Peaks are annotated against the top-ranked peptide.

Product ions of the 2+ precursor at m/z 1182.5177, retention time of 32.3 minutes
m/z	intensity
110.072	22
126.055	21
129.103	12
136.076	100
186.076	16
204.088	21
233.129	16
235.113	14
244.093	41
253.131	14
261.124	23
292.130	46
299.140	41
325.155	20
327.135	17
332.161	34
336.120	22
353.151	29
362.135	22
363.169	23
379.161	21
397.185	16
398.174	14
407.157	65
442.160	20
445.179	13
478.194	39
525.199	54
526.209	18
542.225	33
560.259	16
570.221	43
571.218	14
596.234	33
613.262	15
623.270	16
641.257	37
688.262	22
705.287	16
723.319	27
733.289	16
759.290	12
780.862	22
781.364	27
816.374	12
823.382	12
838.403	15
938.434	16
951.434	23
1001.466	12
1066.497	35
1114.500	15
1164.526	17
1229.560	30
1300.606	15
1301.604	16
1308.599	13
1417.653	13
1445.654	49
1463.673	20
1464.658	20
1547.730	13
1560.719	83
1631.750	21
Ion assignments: 110.072 -> imm(H), 136.076 -> imm(Y), 233.129 -> int(PY-CO), 244.093 -> int(DGA), 253.131 -> y2, 261.124 -> int(PY), 292.130 -> int(GAY), 299.140 -> a2, 327.135 -> b2, 332.161 -> int(YAP), 336.120 -> int(YDG), 363.169 -> int(GAYA), 379.161 -> int(YGAS), 397.185 -> y4, 398.174 -> int(YAY), 407.157 -> int(YDGA), 442.160 -> b3, 542.225 -> a5, 570.221 -> b5, 705.287 -> a6, 723.319 -> y6, 733.289 -> b6, 780.862 -> y14++, 781.364 -> y14++ M+1, 816.374 -> y15++, 938.434 -> y8, 1066.497 -> y10, 1229.560 -> y11, 1300.606 -> y12, 1301.604 -> y12 M+1, 1445.654 -> y13-H2O, 1463.673 -> y13, 1560.719 -> y14, 1631.750 -> y15
Top hit: YYDGAYAPYAYGASKYYGSHP 99%
Theoretical neutral mass: 2363.0171 Da
Precursor error: +1.6 ppm
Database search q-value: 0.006
Protein: Cuticle protein 12.5-like isoform X1 (LOC103514025, A0A1S3D9B9)
Order not shown by the fragments: G4-A5, G12-A13, S14-K15, G18-S19, H20-P21

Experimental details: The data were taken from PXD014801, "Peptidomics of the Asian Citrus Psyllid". The sample material stems from Diaphorina citri. The peptides under study were measured in the absence of a protease digestion step. Mass spectrometer: Orbitrap Fusion Lumos.